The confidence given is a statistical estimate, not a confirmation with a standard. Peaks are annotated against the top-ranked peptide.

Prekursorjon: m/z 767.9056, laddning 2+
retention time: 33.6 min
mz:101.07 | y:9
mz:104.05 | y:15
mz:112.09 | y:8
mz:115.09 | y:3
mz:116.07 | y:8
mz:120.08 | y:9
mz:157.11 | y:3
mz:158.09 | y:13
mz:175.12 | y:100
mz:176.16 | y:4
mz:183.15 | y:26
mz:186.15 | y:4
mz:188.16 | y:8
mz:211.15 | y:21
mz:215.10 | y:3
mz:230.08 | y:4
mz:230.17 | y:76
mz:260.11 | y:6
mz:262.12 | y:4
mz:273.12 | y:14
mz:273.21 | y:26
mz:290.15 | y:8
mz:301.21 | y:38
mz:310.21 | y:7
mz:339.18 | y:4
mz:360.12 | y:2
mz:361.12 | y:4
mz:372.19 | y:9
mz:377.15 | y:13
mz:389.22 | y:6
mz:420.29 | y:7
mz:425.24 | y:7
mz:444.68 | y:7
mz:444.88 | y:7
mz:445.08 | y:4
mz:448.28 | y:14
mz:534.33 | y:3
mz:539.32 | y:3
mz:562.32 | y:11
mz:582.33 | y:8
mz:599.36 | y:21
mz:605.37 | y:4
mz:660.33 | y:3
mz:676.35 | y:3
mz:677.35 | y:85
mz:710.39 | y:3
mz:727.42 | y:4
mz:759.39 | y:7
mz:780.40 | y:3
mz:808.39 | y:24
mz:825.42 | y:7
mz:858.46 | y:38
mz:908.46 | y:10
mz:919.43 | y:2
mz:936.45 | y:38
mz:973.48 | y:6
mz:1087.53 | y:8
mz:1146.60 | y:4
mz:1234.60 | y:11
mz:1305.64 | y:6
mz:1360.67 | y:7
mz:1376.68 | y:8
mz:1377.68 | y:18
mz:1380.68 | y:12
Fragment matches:
immonium Q: 101.07
immonium M: 104.05
immonium R-NH3: 112.09
immonium F: 120.08
y1-H2O+: 157.11
y1-NH3+: 158.09
y1+: 175.12
int. PI-CO: 183.15
int. PI: 211.15
int. VD: 215.10
int. ND: 230.08
cleaved tag: 230.17
int. MQ: 260.11
int. FN: 262.12
y2-NH3+: 273.12
a1+: 273.21
y2+: 290.15
b1+: 301.21
int. PIV: 310.21
int. NDM: 361.12
y3-NH3+: 372.19
int. FND: 377.15
y3+: 389.22
a2+: 420.29
int. PIVD: 425.24
b2+: 448.28
a3+: 534.33
b3+: 562.32
y5-NH3+: 582.33
y5+: 599.36
b4-NH3+: 660.33
b4+: 677.35
y6-NH3+: 710.39
y6+: 727.42
precursor-NH3++: 759.39
a5+: 780.40
b5+: 808.39
y7+: 858.46
a6+: 908.46
b6-NH3+: 919.43
b6+: 936.45
y8+: 973.48
y9+: 1087.53
b8+: 1146.60
y10+: 1234.60
Match: [TMT6plex]-AFNDMQPIVDR
Estimated confidence: 99%
Elemental formula: C64[13C]4H108N17[15N]O20S
Calculated mass: 1533.7813 Da
Error: +10.0 ppm
Backbone bonds with an ion: 9 of 10
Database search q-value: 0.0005
Neutral mass: 1533.797 Da

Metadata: Enzyme used for proteolysis: trypsin. How were the ions fragmented? By HCD.